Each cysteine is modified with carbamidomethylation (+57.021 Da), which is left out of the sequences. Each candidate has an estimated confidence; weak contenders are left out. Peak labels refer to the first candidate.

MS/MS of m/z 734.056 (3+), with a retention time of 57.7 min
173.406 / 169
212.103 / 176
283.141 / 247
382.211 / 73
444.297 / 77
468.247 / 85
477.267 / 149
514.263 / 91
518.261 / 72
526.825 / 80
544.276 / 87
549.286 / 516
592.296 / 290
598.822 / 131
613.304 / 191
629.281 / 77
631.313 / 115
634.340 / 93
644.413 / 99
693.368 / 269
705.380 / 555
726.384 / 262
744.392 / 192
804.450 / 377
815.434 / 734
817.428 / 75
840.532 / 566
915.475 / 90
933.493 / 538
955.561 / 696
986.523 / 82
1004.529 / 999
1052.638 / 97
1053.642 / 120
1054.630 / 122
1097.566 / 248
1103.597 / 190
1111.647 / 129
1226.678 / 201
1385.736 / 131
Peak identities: y4 (477.267), y5 +D (592.296), y6 +I (705.380), y7 +V (804.450), y8 +E (933.493), y9 +A (1004.529), y10 +V (1103.597), y13 +PNA (1385.736), y13^2+ (693.368), b5 (544.276), b6 +S (631.313), b7 +L (744.392), b8 +A (815.434), b11 +PNA (1097.566), y8-18 (915.475), y9-18 (986.523), b6-18 (613.304), b7-18 (726.384), internal PN (212.103), internal APN (283.141), internal PNAV (382.211)
Leading candidate: (+26)-LSGPYSLAPNAVAEVIDTQTK
Match confidence: 0.45

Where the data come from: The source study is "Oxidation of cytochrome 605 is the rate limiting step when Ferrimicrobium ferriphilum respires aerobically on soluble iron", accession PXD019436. Biological source: Ferrimicrobium acidiphilum DSM 19497. Conditions of this sample: strain: DSM 19497; material: cells. Protein cleavage by trypsin. MS2 spectra: HCD, acquired on Orbitrap Fusion.